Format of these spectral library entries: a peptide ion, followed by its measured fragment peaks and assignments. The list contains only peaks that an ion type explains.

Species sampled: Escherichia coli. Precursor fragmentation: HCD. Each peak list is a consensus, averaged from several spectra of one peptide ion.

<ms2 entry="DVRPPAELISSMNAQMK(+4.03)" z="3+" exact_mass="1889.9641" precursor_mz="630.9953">
<mz>314.147 371.203 410.236 481.274 595.320 636.343 737.398 765.389 850.471 878.474 900.421</mz>
<I>8.78 11.80 7.13 10.60 11.71 18.38 8.43 100.00 17.18 69.03 44.95</I>
<assignment>"internal NAQ" "b3" "y3" "y4" "y5" "b6" "a7" "b7" "a8" "b8" "y8"</assignment>
</ms2>
Match confidence: near certain